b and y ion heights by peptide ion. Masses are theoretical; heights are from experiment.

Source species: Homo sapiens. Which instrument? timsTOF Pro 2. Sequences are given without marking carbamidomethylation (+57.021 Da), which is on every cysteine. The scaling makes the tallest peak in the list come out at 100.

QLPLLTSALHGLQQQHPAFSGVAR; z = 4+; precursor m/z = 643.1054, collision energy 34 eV
402.2459 51% <y4>
402.7218 27% <y8²⁺>
566.3297 41% <b11²⁺>
636.3464 34% <y6>
663.3391 44% <y12²⁺>
707.3835 90% <y7>
748.3918 100% <y14²⁺>
750.9303 38% <b14²⁺>
804.4363 79% <y8>
816.9213 56% <y15²⁺>
873.4633 76% <y16²⁺>
941.4952 24% <y9>
952.4979 38% <y18²⁺>
1003.0217 36% <y19²⁺>
1059.5638 27% <y20²⁺>
1197.6123 12% <y11>
1325.6709 34% <y12>

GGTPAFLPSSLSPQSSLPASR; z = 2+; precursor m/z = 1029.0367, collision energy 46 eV
262.1510 59% <y2>
333.1881 68% <y3>
430.2408 60% <y4>
531.2562 53% <b6>
543.3250 51% <y5>
630.3569 41% <y6>
644.3402 70% <b7>
741.3930 56% <b8>
828.4250 64% <b9>
845.4476 34% <y8>
942.5003 72% <y9>
1028.5411 39% <b11>
1029.5323 84% <y10>
1115.5731 27% <b12>
1142.6165 28% <y11>
1316.6804 27% <y13>
1413.7333 100% <y14>
1526.8173 28% <y15>

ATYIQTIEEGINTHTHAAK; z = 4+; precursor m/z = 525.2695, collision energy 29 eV
264.1505 7% <y5²⁺>
440.2252 93% <y8²⁺>
449.2395 79% <b4>
525.2780 71% <y10²⁺>
527.2936 100% <y5>
589.7993 72% <y11²⁺>
654.3206 60% <y12²⁺>
664.3525 80% <y6>
678.3457 52% <b6>
765.4002 43% <y7>
879.4431 38% <y8>

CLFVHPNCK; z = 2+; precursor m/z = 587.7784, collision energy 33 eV
421.1864 100% <y3>
518.2391 48% <y4>
520.2588 43% <b4>
754.3665 69% <y6>
901.4349 59% <y7>

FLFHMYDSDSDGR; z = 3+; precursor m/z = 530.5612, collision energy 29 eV
232.1404 68% <y2>
347.1674 41% <y3>
434.1994 50% <y4>
477.7126 57% <b7²⁺>
545.2871 65% <b4>
549.2263 100% <y5>
578.7421 57% <b9²⁺>
591.7277 84% <y10²⁺>
636.2584 46% <y6>
665.2618 48% <y11²⁺>
676.3276 53% <b5>
721.8039 42% <y12²⁺>
751.2853 88% <y7>
839.3909 43% <b6>
914.3486 68% <y8>
954.4178 19% <b7>
1045.3892 50% <y9>
1156.4768 37% <b9>
1182.4480 27% <y10>

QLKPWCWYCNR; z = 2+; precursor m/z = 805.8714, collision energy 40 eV
242.1499 100% <b2>
370.2449 46% <b3>
467.2976 36% <b4>
612.2559 42% <y4>
798.3351 73% <y5>
813.4076 36% <b6>
958.3658 60% <y6>
999.4869 28% <b7>
1144.4452 33% <y7>
1241.4979 80% <y8>
1322.5809 42% <b9>
1369.5929 49% <y9>

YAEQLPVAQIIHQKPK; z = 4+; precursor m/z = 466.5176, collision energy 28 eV
319.1927 86% <y5²⁺>
364.1503 66% <b3>
432.2767 100% <y7²⁺>
492.2089 50% <b4>
500.3191 39% <y4>
531.8246 41% <y9²⁺>
581.3588 34% <y10²⁺>
605.2930 31% <b5>
629.8851 85% <y11²⁺>
637.3780 67% <y5>
750.4565 60% <y13²⁺>
750.4621 44% <y6>
863.5461 38% <y7>
991.6047 42% <y8>
1062.6418 67% <y9>

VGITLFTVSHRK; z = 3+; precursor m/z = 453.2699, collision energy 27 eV
303.2139 65% <y2>
364.2141 46% <y6²⁺>
371.2289 63% <b4>
440.2728 55% <y3>
494.2903 52% <y8²⁺>
527.3049 12% <y4>
528.2979 100% <b10²⁺>
544.8142 80% <y9²⁺>
601.3562 58% <y10²⁺>
626.3733 74% <y5>
629.8669 79% <y11²⁺>
727.4210 64% <y6>
732.4291 34% <b7>
874.4894 25% <y7>
987.5734 51% <y8>
1088.6211 30% <y9>

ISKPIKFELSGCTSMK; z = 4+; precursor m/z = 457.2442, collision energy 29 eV
365.1853 79% <y3>
466.2330 79% <y4>
472.2842 100% <b8²⁺>
626.2637 53% <y5>
644.3073 99% <y11²⁺>
683.2851 44% <y6>
731.3922 46% <b13²⁺>
770.3171 43% <y7>
813.4231 55% <y14²⁺>
814.5186 48% <b7>
943.5612 30% <b8>
1012.4438 55% <y9>
1056.6451 16% <b9>

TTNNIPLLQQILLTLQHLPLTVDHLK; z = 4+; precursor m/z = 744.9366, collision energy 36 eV
260.1969 68% <y2>
397.2558 56% <y3>
431.1885 51% <b4>
461.7715 66% <y8²⁺>
512.2827 24% <y4>
544.2725 44% <b5>
586.8430 45% <y10²⁺>
641.3253 33% <b6>
707.4142 30% <y12²⁺>
712.3988 11% <y6>
754.4094 49% <b7>
757.9381 54% <y13²⁺>
814.4802 89% <y14²⁺>
867.4935 34% <b8>
871.0222 100% <y15²⁺>
922.5356 61% <y8>
927.5642 59% <y16²⁺>
991.5935 53% <y17²⁺>
995.5520 55% <b9>
1035.6198 34% <y9>
1055.6228 53% <y18²⁺>
1076.6281 13% <b19²⁺>
1123.6106 51% <b10>
1172.6786 13% <y10>
1273.7753 26% <y22²⁺>
1300.7372 11% <y11>

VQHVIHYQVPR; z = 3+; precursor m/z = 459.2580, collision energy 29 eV
272.1717 49% <y2>
365.1932 47% <b3>
371.2401 86% <y3>
400.2141 98% <y6²⁺>
464.2616 51% <b4>
499.2987 77% <y4>
574.8198 48% <y9²⁺>
577.3456 31% <b5>
662.3621 75% <y5>
714.4045 23% <b6>
799.4210 100% <y6>
877.4679 22% <b7>
912.5050 70% <y7>
1011.5734 51% <y8>
1148.6323 23% <y9>